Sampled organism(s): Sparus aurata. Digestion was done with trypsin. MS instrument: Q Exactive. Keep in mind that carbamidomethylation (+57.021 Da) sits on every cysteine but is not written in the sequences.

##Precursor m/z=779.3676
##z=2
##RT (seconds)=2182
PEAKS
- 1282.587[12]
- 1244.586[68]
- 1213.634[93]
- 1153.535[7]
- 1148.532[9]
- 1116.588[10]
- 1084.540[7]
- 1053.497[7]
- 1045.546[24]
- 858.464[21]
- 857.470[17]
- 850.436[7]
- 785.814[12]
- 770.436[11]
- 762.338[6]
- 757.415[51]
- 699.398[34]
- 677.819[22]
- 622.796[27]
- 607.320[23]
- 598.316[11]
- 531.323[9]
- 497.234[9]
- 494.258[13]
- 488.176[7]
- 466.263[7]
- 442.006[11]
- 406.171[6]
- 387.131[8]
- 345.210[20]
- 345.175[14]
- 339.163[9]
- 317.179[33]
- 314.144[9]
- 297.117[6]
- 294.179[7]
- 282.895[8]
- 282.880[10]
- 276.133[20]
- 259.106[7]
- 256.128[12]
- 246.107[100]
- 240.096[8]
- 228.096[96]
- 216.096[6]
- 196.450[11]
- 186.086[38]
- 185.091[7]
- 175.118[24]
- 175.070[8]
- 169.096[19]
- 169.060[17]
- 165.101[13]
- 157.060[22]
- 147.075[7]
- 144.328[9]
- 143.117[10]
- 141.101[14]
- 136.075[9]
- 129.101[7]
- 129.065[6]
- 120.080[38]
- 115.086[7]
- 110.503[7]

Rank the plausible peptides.
GQQPCETPESAVVR
Certainty: confident, 99%

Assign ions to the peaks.
mz,ion
169.06,b2-NH3
175.12,y1
186.09,b2
297.12,b3-NH3
314.14,b3
387.13,internal PCE
488.18,internal PCET
494.26,y9 2+
531.32,y5
622.80,y11 2+
677.82,y12-H2O 2+
757.42,y7
858.46,y8
1244.59,y11
Further peaks fit a co-eluting peptide: SSAVPASTSAPVSAPTK [z=2] - b2 175.07, b3 246.11, b4 345.18, y3 345.21, y7 699.40, y8 770.44, y9 857.47, y11 1045.55, y12 1116.59, y13 1213.63